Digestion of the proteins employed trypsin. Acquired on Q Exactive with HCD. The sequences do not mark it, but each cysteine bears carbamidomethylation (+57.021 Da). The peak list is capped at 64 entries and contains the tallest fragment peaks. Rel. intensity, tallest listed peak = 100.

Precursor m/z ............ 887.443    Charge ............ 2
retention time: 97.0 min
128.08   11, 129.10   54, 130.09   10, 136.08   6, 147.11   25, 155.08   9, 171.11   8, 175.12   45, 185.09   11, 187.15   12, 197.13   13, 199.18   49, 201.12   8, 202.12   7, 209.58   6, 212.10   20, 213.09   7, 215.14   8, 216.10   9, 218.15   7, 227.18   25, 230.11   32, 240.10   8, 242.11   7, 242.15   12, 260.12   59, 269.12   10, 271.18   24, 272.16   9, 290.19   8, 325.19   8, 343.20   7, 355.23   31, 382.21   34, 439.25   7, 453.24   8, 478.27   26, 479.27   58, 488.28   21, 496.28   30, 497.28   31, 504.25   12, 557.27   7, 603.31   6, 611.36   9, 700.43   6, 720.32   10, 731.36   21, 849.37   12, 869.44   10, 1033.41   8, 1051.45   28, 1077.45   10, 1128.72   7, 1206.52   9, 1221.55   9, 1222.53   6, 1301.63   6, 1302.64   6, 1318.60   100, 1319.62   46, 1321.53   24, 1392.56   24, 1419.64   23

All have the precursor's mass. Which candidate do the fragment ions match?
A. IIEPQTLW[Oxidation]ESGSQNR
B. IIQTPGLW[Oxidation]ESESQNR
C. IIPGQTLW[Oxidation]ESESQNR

Pick B, IIQTPGLW[Oxidation]ESESQNR. Matched b and y ions stand at 3 for A, 10 for B and 6 for C.

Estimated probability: 90%
Marked peaks:
ion	m/z
y1	175.12
a2	199.18
b2	227.18
int. IQT-H2O	325.19
int. IQT	343.20
b3	355.23
b4-NH3	439.25
y4	504.25
y6	720.32
y7	849.37
y8	1051.45
y10	1221.55
y11	1318.60
y12	1419.64